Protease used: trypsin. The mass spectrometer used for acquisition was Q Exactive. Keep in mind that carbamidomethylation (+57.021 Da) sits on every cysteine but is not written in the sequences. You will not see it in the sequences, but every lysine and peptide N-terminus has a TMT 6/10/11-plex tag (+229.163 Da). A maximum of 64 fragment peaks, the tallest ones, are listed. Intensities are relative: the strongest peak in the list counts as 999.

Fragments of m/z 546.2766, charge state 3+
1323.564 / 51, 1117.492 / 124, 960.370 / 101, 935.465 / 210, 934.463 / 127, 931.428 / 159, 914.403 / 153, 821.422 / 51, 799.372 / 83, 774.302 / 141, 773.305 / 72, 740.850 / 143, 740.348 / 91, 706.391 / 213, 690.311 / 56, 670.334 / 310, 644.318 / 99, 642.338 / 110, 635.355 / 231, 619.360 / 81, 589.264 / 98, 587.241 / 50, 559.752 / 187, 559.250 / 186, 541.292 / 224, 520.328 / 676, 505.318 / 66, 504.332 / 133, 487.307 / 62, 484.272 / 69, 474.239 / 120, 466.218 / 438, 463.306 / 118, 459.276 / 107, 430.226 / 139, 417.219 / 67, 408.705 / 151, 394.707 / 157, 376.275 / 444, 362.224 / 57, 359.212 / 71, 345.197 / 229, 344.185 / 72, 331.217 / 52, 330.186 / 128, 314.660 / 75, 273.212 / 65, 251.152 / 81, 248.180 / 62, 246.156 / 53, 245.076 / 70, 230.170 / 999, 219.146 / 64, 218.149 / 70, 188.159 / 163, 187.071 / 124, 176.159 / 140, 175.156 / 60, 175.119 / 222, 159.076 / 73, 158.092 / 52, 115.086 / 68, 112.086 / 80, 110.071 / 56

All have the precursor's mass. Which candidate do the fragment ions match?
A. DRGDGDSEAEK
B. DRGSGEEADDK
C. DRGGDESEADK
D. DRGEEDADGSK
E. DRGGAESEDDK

D, peptide DRGEEDADGSK. Matching b and y ions: 4 for A, 5 for B, 4 for C, 14 for D and 4 for E.

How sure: almost certain
Peaks accounted for:
- 112.09: Imm-R-NH3
- 159.08: GE-CO internal
- 187.07: GE internal
- 230.17: intact tag
- 245.08: ED internal
- 251.15: b2 2+
- 344.19: b4 2+
- 345.20: b1
- 376.28: y1
- 408.71: b5 2+
- 463.31: y2
- 466.22: b6 2+
- 484.27: b2-NH3
- 520.33: y3
- 541.29: b3-NH3
- 559.25: b8 2+
- 559.75: b8 2+ 13C
- 635.36: y4
- 670.33: b4-NH3
- 706.39: y5
- 799.37: b5-NH3
- 821.42: y6
- 914.40: b6-NH3
- 931.43: b6
- 1117.49: b8